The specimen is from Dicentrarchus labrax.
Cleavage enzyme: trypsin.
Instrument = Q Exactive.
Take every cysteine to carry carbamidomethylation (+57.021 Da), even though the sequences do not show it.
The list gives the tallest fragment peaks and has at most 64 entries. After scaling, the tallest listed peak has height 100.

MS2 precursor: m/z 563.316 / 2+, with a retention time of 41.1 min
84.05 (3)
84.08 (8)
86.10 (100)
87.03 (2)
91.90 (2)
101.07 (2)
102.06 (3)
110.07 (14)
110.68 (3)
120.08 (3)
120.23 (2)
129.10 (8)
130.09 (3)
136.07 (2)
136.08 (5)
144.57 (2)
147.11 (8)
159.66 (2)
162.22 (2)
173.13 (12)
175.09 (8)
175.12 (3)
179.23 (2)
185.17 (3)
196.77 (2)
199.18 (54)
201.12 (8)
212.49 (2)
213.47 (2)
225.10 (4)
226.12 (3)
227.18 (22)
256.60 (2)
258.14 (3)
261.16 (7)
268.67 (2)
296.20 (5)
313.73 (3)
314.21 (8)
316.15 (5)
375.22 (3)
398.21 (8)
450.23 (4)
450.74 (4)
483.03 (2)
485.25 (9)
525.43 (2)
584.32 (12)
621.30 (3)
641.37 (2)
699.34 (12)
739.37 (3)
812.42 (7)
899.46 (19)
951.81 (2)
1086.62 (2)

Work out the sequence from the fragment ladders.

The 2+ precursor at m/z 563.316 corresponds to a neutral mass of 1124.617 Da.

Start at 19.018 (water plus a proton) and follow the y series from the C-terminus:
y1 147.11: +128.09 = K
y2 261.16: +114.05 = N
y3 398.21: +137.05 = H
y4 485.25: +87.04 = S
y5 584.32: +99.07 = V
y6 699.34: +115.02 = D
y7 812.42: +113.08 = L/I
y8 899.46: +87.04 = S
Subtract the last y ion from the whole peptide (MH+): 226.16 = tentatively L/I + L/I

Reading from the N-terminal end, the b series starts at a proton (1.007):
b2 227.18: +226.17 = tentatively L/I + L/I
b3 314.21: +87.03 = S

Putting the steps together: [226.17]SLDVSHNK. This is not a full sequence. L is written for L/I.

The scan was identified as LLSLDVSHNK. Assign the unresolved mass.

- LL: calculated 226.168, observed 226.17
Peptide mass: 1124.619 Da (calculated).

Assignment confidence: 99%
Interpreted peaks: 147.11 [y1] | 261.16 [y2] | 398.21 [y3] | 485.25 [y4] | 584.32 [y5] | 699.34 [y6] | 812.42 [y7] | 899.46 [y8] | 450.23 [y8^2] | 227.18 [b2] | 314.21 [b3] | 129.10 [y1-H2O] | 130.09 [y1-NH3] | 296.20 [b3-H2O] | 199.18 [a2] | 173.13 [internal LS-CO] | 201.12 [internal LS] | 225.10 [internal SH] | 316.15 [internal SLD] | 84.08 [imm K-NH3] | 86.10 [imm L/I] | 110.07 [imm H] | 450.74 [y8^2 M+1]